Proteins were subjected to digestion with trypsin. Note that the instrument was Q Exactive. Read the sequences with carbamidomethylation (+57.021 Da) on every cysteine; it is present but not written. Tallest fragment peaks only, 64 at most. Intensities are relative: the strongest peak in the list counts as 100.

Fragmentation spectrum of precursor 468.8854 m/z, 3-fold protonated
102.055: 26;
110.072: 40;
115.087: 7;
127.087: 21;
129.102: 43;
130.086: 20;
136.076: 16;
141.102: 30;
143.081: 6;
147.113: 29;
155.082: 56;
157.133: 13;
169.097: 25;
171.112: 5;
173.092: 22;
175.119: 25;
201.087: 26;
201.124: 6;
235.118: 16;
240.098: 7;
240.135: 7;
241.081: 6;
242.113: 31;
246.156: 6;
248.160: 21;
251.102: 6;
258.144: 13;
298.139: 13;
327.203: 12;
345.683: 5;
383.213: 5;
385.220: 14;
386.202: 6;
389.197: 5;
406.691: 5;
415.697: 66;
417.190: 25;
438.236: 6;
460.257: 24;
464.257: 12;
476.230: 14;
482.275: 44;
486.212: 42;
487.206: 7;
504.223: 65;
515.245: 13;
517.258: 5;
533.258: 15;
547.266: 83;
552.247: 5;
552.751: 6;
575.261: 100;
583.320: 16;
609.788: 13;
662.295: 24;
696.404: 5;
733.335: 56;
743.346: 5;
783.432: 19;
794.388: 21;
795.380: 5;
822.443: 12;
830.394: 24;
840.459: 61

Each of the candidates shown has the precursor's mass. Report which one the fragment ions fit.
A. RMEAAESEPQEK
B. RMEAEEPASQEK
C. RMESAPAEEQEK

C: RMESAPAEEQEK. How many b and y ions does each candidate match? 2 for A, 2 for B and 10 for C.

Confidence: 99%
Ion assignments:
102.055 → imm E
129.102 → y1-H2O
130.086 → y1-NH3
147.113 → y1
240.135 → internal APA
258.144 → y2-H2O
298.139 → internal PAE
386.202 → y3-H2O
389.197 → a3
406.691 → y7-H2O++
415.697 → y7++
417.190 → b3
476.230 → a4
486.212 → b4-H2O
504.223 → b4
515.245 → y4-H2O
533.258 → y4
547.266 → a5
575.261 → b5
662.295 → y5
733.335 → y6
743.346 → b7
830.394 → y7